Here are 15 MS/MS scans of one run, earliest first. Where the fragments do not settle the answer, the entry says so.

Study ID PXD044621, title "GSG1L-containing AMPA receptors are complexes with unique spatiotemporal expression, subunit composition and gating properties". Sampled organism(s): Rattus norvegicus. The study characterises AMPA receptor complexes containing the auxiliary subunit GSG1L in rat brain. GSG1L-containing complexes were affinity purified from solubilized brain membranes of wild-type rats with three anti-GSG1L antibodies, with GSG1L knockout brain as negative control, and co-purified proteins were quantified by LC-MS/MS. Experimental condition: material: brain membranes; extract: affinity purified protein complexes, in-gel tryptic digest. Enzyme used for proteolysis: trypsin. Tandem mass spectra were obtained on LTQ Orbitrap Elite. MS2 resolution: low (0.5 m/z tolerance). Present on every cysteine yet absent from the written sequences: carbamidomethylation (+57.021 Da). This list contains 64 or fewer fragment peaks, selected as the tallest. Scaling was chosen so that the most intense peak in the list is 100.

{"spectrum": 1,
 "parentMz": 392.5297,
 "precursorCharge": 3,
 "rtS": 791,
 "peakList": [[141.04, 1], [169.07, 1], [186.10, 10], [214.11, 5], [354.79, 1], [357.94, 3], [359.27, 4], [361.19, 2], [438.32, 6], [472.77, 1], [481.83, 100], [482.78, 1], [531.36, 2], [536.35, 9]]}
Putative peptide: NVSSAGEEARR - 90%
Ion assignments: 186.10 (a2), 214.11 (b2), 359.27 (y6++), 438.32 (y8++), 481.83 (y9++)

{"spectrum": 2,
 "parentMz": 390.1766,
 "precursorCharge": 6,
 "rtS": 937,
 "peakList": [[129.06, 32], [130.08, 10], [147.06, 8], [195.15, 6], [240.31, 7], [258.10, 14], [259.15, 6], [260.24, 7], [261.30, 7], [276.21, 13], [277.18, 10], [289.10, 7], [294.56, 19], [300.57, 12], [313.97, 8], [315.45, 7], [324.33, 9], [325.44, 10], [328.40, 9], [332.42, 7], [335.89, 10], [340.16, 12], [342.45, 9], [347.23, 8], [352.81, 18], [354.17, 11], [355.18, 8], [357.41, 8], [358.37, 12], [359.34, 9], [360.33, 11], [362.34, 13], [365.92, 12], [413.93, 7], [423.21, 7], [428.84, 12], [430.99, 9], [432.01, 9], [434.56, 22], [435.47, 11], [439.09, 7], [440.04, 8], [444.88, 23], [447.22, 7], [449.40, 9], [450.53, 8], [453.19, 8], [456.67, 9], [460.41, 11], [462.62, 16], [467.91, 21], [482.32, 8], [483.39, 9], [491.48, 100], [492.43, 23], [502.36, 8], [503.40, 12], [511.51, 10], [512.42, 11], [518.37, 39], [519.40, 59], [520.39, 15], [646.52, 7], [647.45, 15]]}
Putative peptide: no confident match

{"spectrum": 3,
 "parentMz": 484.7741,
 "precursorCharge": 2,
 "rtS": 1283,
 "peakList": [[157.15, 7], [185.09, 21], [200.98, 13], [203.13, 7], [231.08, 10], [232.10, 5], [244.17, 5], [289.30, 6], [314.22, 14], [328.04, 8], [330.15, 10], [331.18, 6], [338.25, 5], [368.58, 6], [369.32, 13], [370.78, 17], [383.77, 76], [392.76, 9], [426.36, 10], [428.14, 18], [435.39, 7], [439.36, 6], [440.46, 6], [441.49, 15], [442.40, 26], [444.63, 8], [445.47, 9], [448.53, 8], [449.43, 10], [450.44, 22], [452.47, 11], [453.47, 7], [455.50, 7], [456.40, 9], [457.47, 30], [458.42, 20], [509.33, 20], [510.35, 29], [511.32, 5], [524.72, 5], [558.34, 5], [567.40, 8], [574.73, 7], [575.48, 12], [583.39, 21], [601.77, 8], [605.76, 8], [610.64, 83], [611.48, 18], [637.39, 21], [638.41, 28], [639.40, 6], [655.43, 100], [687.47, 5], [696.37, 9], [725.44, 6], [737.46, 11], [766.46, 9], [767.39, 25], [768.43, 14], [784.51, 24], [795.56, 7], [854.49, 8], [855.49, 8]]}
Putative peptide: GSSVPLSPPK - 60%; or PSEKPVSPK - 15%
Ion assignments, assuming the first: 244.17 (y2), 369.32 (y7++), 428.14 (y4 or b5), 456.40 (y9++), 638.41 (y6), 639.40 (y6 M+1), 725.44 (b8), 737.46 (y7)

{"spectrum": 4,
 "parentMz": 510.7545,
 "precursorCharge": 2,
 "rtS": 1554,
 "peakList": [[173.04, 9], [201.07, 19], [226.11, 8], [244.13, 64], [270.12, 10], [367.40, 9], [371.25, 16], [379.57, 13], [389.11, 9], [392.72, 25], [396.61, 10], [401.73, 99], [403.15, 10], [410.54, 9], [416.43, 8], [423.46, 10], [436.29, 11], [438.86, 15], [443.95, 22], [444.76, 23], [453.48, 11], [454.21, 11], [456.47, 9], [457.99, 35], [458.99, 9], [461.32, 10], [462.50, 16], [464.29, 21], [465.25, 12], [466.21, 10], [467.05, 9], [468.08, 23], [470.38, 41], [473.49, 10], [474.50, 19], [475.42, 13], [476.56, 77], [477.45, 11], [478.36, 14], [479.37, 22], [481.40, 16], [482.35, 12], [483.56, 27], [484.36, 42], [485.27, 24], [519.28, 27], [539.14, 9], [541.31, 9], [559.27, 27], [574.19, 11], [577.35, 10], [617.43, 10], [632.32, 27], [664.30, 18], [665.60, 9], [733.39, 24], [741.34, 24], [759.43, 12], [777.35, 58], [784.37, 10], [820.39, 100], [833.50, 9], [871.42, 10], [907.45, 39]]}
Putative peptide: ISSTLCDPK - 99%
Ion assignments: 173.04 (a2), 201.07 (b2), 226.11 (y2-H2O), 244.13 (y2), 270.12 (b3-H2O), 367.40 (y6++), 371.25 (b4-H2O), 454.21 (y8++), 484.36 (b5-H2O), 519.28 (y4), 632.32 (y5), 733.39 (y6), 759.43 (b7-H2O), 777.35 (b7), 820.39 (y7), 907.45 (y8)

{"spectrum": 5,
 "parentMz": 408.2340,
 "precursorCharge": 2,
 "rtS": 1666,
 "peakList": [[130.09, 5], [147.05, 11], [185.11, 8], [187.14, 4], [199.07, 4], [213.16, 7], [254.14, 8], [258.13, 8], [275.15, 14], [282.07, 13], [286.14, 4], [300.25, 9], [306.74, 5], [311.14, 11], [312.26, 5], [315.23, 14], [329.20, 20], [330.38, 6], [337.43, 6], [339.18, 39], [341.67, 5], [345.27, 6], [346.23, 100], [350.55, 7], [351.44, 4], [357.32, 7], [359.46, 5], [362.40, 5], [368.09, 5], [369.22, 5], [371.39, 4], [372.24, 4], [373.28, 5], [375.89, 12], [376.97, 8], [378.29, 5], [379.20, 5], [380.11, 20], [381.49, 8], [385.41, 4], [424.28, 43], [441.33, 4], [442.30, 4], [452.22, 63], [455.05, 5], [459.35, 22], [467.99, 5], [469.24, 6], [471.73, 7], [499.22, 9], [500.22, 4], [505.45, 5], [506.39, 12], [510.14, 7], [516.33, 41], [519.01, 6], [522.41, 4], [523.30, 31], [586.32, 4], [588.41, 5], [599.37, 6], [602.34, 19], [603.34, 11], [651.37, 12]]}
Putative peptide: EGLGLAQK - 95%
Ion assignments: 130.09 (y1-NH3), 147.05 (y1), 187.14 (b2), 258.13 (y2-NH3), 275.15 (y2), 282.07 (b3-H2O), 300.25 (b3), 315.23 (y6++), 329.20 (y3-NH3 or a4), 339.18 (b4-H2O), 346.23 (y3), 357.32 (b4), 452.22 (b5-H2O), 459.35 (y4), 516.33 (y5), 523.30 (b6-H2O), 651.37 (b7-H2O)

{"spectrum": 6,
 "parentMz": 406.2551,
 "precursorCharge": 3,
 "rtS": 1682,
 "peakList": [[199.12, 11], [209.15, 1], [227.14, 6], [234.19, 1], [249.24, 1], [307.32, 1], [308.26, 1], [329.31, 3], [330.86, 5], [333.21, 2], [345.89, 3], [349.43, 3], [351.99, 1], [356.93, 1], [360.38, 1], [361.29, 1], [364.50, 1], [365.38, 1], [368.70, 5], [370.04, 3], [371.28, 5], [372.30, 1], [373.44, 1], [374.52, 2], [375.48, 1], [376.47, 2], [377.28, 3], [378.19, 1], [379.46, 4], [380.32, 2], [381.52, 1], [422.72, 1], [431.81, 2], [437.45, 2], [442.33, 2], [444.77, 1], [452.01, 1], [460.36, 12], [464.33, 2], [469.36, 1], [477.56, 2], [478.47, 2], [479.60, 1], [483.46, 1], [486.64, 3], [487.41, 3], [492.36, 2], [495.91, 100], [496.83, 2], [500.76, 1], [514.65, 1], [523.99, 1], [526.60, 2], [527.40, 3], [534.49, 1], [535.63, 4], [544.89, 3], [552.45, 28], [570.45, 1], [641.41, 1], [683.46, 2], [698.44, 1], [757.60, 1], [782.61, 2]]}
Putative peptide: LLAHVRPPVSK - 95%
Ion assignments: 199.12 (a2), 227.14 (b2), 345.89 (b6++), 460.36 (y8++), 492.36 (b9++), 495.91 (y9++), 527.40 (y5), 552.45 (y10++)

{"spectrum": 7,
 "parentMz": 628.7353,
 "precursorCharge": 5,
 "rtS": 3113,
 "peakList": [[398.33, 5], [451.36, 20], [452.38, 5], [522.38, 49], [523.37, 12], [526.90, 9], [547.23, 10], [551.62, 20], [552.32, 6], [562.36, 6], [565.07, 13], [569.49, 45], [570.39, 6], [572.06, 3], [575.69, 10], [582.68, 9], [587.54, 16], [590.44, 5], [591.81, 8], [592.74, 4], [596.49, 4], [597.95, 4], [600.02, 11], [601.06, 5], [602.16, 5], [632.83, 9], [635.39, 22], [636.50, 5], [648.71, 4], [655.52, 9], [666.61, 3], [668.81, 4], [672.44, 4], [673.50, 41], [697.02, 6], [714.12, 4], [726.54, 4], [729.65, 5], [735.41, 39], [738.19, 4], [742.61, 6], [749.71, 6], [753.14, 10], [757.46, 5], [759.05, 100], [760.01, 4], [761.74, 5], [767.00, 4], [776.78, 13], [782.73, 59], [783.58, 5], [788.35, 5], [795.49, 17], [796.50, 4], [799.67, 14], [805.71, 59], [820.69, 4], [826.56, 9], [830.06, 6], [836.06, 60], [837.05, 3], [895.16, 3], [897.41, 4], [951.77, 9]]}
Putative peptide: NSKPIHTTILNPHVHVIGEDAACIAYIR - 85%
Ion assignments: 451.36 (y3), 452.38 (y3 M+1), 522.38 (y4), 526.90 (y9++), 635.39 (y5), 636.50 (y5 M+1), 735.41 (b20+++), 759.05 (b21+++), 782.73 (b22+++), 795.49 (y6), 796.50 (y6 M+1), 836.06 (b23+++), 951.77 (b17++ or b26+++)

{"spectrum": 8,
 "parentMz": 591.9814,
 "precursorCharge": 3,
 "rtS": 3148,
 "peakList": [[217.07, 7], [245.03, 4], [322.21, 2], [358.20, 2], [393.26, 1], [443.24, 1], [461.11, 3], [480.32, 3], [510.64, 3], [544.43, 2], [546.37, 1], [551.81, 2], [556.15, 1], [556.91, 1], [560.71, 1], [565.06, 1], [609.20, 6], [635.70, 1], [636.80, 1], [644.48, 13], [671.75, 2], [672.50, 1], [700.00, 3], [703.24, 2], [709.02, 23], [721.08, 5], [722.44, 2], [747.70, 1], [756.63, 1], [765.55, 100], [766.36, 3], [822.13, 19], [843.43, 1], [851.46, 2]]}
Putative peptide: MLLEAENDKEVEILK - 99%
Ion assignments: 217.07 (a2), 245.03 (b2), 510.64 (y13+++), 609.20 (y10++), 644.48 (y11++), 700.00 (y12-H2O++), 709.02 (y12++), 765.55 (y13++), 822.13 (y14++)

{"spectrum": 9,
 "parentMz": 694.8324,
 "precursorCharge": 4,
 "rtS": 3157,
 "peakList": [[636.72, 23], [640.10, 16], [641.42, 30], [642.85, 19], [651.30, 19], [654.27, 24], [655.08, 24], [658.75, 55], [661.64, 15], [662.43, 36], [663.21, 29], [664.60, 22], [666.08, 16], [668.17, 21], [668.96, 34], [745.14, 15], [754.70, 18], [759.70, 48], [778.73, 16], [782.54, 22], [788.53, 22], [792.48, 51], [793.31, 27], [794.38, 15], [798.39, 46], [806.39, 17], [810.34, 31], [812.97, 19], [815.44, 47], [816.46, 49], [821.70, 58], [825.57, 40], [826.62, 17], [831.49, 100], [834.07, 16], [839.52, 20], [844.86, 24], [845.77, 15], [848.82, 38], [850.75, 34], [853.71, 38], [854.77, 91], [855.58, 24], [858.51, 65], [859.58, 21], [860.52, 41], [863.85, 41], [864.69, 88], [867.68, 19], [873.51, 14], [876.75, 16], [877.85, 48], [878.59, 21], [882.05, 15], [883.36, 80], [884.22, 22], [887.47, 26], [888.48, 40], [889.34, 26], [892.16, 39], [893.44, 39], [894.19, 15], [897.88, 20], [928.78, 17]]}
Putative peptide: unassigned

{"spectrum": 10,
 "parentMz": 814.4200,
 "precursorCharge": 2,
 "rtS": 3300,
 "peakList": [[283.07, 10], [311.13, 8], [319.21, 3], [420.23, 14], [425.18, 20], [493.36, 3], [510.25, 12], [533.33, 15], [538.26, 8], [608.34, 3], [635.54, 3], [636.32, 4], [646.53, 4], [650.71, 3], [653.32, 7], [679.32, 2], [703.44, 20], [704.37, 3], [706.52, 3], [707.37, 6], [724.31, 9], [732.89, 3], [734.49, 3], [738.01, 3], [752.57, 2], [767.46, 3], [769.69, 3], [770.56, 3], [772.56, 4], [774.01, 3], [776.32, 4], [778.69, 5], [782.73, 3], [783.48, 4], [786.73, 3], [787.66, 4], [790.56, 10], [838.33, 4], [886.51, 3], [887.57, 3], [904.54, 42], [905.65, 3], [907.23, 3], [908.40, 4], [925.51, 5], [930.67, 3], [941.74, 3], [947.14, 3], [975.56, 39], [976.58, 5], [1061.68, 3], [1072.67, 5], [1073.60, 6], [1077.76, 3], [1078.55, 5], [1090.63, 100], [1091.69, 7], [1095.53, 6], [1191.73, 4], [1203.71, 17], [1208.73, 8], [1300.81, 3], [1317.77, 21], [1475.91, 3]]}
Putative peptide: YFNIDANSGIITTAK - 99%
Ion assignments: 283.07 (a2), 311.13 (b2), 319.21 (y3), 420.23 (y4), 425.18 (b3), 510.25 (a4), 533.33 (y5), 538.26 (b4), 636.32 (b5-NH3), 646.53 (y6), 653.32 (b5), 703.44 (y7), 704.37 (y7 M+1), 707.37 (b6-NH3), 724.31 (b6), 732.89 (y14++), 772.56 (y8-H2O), 790.56 (y8), 838.33 (b7), 886.51 (y9-H2O), 887.57 (y9-NH3), 904.54 (y9), 905.65 (y9 M+1), 908.40 (b8-NH3), 925.51 (b8), 975.56 (y10), 976.58 (y10 M+1), 1072.67 (y11-H2O), 1073.60 (y11-NH3), 1078.55 (b10-NH3), 1090.63 (y11), 1091.69 (y11 M+1), 1095.53 (b10), 1203.71 (y12), 1208.73 (b11), 1317.77 (y13)

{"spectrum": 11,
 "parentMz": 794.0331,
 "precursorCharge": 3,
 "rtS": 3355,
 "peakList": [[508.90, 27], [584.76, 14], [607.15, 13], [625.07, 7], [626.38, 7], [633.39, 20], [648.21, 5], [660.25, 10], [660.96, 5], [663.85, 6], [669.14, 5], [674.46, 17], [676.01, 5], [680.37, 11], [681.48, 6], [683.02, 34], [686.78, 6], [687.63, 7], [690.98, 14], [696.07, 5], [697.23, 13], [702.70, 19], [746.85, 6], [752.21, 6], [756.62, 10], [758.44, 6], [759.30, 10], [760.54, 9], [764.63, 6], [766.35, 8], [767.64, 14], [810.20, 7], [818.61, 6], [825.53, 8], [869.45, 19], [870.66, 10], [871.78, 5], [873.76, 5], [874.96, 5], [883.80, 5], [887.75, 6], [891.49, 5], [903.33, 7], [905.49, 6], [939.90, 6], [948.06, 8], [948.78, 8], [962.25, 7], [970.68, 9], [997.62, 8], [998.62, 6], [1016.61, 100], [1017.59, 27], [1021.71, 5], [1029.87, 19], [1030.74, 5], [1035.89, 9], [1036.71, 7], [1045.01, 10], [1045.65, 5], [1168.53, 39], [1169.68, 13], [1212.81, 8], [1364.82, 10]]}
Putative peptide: [Acetyl]-MDHSLGWQGNPVPEDGTEAGIK - 90%
Ion assignments: 508.90 (y10++), 584.76 (b10++), 607.15 (y12++), 626.38 (b5), 633.39 (b11++), 663.85 (y13++), 683.02 (b12++), 756.62 (y15++), 869.45 (b7), 1016.61 (y10), 1017.59 (y10 M+1), 1168.53 (b10), 1169.68 (b10 M+1), 1212.81 (y12), 1364.82 (b12)

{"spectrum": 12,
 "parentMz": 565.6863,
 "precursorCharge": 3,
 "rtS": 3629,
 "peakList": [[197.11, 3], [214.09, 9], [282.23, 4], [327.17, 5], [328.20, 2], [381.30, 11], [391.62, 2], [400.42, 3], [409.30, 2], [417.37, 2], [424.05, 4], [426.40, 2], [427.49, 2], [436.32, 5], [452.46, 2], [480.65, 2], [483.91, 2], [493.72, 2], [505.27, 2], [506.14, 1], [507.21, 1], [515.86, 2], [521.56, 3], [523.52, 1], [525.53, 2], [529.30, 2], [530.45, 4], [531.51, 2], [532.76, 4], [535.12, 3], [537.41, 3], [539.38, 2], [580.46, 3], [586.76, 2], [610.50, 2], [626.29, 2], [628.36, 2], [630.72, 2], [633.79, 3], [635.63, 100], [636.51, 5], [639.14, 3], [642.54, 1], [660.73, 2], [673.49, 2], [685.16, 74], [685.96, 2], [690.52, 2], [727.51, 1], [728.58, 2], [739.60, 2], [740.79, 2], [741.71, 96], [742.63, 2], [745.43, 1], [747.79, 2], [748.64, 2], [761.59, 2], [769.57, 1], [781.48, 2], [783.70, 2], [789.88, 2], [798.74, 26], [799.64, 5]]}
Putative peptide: VNIVPVIAKADTLTLK - 99%
Ion assignments: 197.11 (b2-NH3), 214.09 (b2), 327.17 (b3), 381.30 (y7++), 409.30 (b4-NH3), 426.40 (b4), 537.41 (y10++), 635.63 (y12++), 685.16 (y13++), 690.52 (y6), 741.71 (y14++), 761.59 (y7), 798.74 (y15++)

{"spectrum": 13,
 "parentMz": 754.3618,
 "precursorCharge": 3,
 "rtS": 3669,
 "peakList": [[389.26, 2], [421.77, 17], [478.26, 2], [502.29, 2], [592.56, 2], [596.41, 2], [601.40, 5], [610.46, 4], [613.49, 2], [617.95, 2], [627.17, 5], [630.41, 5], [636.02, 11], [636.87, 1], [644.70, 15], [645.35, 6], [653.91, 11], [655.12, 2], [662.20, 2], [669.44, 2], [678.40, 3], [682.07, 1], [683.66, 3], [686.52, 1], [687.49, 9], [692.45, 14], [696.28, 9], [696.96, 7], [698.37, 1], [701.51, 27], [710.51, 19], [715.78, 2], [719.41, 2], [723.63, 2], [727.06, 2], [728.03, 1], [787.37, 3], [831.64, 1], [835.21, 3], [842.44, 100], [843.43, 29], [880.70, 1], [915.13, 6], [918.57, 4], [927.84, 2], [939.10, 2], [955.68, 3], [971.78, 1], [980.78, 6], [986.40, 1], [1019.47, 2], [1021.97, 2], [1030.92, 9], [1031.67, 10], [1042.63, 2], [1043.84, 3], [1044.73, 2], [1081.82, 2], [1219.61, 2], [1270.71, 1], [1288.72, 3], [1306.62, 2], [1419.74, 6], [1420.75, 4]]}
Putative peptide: SLTMCGHVGFESLPDQLVDR - 99%
Ion assignments: 389.26 (y3), 421.77 (y7++), 502.29 (y4), 601.40 (b11-H2O++), 630.41 (y5), 644.70 (b12-H2O++), 653.91 (b12++), 701.51 (b13-H2O++), 710.51 (b13++), 787.37 (b7), 835.21 (y15++), 842.44 (y7), 843.43 (y7 M+1), 915.13 (y16++), 955.68 (y8), 980.78 (y17++), 1021.97 (y18-H2O++), 1030.92 (y18++), 1042.63 (y9), 1219.61 (b11), 1306.62 (b12), 1419.74 (b13), 1420.75 (b13 M+1)

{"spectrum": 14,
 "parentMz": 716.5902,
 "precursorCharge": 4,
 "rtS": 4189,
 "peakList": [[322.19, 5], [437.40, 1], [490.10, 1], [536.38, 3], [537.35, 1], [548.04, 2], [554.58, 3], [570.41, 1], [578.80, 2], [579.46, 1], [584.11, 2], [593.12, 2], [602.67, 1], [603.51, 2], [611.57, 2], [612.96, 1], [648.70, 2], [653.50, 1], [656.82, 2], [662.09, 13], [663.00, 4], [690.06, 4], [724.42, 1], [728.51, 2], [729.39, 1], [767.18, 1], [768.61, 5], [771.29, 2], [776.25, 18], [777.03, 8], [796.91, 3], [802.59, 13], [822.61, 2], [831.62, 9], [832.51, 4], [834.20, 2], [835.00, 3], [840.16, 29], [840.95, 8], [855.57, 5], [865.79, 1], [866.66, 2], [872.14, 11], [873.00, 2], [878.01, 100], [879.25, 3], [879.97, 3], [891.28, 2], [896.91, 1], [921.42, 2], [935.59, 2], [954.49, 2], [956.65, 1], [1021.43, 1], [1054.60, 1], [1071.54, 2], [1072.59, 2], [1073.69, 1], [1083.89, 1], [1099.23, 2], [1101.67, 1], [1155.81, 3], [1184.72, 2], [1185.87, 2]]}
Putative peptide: no peptide assigned

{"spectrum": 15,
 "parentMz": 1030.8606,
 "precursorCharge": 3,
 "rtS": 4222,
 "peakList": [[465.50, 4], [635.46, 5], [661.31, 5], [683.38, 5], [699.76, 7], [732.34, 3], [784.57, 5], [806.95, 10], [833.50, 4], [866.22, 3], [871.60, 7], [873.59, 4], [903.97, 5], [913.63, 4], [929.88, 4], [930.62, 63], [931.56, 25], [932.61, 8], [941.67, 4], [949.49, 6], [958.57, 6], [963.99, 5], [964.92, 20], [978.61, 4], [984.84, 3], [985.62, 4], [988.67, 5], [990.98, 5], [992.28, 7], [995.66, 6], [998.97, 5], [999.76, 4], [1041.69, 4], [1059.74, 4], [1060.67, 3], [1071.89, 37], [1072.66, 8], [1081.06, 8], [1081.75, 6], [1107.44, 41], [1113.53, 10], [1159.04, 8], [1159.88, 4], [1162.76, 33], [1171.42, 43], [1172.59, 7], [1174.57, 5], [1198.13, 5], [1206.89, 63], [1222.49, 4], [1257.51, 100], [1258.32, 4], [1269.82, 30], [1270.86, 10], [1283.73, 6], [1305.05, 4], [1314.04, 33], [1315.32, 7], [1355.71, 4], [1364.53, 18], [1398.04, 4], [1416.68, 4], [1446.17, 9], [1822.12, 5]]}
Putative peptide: AEYTLTAQAVDWETNKPLEPPSEFIIK - 99%
Ion assignments: 635.46 (y11++), 661.31 (b6-H2O), 732.34 (b7-H2O), 806.95 (y14++), 833.50 (y7), 871.60 (y15++), 913.63 (y8-NH3), 930.62 (y8), 949.49 (b9), 964.92 (y16++), 1041.69 (y9-H2O), 1059.74 (y9), 1071.89 (y18++), 1081.06 (b19++), 1107.44 (y19++), 1171.42 (y20++), 1206.89 (y21++), 1257.51 (y22++), 1269.82 (y11), 1270.86 (y11 M+1), 1314.04 (y23++), 1364.53 (y24++), 1398.04 (y12), 1446.17 (y25++), 1822.12 (b16)